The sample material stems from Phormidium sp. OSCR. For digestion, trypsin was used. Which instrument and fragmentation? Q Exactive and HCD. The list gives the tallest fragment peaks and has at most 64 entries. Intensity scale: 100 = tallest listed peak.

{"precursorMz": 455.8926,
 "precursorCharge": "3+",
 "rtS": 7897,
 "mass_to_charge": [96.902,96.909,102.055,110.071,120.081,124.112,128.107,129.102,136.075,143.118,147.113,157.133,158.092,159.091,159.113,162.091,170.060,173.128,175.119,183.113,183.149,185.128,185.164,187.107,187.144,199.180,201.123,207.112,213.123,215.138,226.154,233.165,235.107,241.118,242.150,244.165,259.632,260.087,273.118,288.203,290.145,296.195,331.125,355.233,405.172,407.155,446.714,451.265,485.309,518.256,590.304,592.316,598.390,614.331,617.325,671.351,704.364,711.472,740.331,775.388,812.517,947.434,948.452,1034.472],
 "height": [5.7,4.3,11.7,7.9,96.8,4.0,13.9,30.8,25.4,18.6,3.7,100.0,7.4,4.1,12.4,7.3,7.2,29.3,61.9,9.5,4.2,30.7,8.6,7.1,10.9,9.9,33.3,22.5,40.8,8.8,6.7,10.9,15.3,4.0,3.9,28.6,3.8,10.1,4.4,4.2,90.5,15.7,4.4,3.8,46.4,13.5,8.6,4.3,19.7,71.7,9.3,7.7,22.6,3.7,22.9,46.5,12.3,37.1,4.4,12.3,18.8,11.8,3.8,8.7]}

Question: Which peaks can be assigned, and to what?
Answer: immonium F = 120.08; a2 = 157.13; y1-NH3 = 158.09; internal SV-CO = 159.11; y1 = 175.12; b2 = 185.13; internal SV = 187.11; internal FS-CO = 207.11; internal FS = 235.11; y4^2 = 259.63; internal SGD = 260.09; y2-NH3 = 273.12; y2 = 290.15; internal SGDA = 331.13; y3 = 405.17; internal FSGD = 407.16; y4 = 518.26; y5 = 617.33; y7 = 775.39; y9 = 947.43; y10 = 1034.47

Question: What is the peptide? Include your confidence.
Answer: AIFSGDASVLDDR
Certainty: 99%

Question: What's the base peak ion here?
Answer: The signal at m/z 157.133 is annotated a2: the first 2 residues (AI), charge 1+, minus CO.

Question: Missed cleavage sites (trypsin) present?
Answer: There are none.

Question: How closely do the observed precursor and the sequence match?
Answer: The theoretical value, m/z 455.8930, yields a relative error of -0.9 ppm.